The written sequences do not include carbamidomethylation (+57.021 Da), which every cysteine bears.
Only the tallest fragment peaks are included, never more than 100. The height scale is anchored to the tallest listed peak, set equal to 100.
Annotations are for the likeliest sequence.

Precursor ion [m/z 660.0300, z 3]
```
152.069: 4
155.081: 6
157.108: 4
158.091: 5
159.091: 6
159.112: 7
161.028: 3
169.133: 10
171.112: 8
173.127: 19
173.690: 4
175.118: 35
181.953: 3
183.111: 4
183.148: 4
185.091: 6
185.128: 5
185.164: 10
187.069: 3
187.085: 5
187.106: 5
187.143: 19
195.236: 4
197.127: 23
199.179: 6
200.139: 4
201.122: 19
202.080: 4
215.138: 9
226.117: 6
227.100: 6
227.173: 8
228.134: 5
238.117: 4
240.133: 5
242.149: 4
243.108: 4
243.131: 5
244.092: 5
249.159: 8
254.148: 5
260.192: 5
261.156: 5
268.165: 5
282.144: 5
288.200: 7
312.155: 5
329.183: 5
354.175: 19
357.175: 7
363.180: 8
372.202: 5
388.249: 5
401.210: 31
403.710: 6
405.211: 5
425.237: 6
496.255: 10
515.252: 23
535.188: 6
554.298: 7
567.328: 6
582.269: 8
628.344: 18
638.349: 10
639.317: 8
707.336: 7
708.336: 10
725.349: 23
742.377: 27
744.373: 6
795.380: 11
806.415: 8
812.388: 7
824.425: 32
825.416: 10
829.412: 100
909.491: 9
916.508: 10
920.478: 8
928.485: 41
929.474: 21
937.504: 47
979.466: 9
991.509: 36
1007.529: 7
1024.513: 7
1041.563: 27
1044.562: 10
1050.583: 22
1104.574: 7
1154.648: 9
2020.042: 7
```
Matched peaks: 155.08 b2, 157.11 y1-18, 158.09 y1-17, 159.11 internal-SV-28, 171.11 internal-GL, 175.12 y1, 185.13 internal-LA, 187.11 internal-SV, 199.18 internal-LL-28, 200.14 internal-NL-28, 202.08 internal-NS, 227.10 internal-PE, 227.17 internal-LL, 228.13 internal-NL, 242.15 internal-GLA, 243.11 internal-AGN, 268.17 b3, 363.18 y6-17^2+, 401.21 y3, 515.25 y4, 628.34 y5, 707.34 b9-18, 708.34 b9-17, 725.35 b9, 742.38 y6, 806.42 b10-18, 812.39 y7-17, 824.43 b10, 829.41 y7, 920.48 b11-17, 928.49 y8, 937.50 b11, 1041.56 y9, 1050.58 b12, 1154.65 y10
Best candidate: PGLAGAGNSVLLVSNLNPER (near certain, 99%)
Theoretical neutral mass: 1977.0643 Da
Precursor mass error: +1.9 ppm
Protein: Polypyrimidine tract-binding protein 1 (PTBP1, P26599)
Organism: Homo sapiens
Observed mass: 1977.068 Da
Residues whose order the peaks leave open: P1-G2, A4-S9, P18-E19

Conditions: The sample was obtained from Homo sapiens. Experimental condition: material: monocyte culture supernatant (secretome); method: SDS-PAGE in-gel digest, nanoLC-MS/MS Q Exactive HCD, label-free. How were the ions fragmented? By HCD.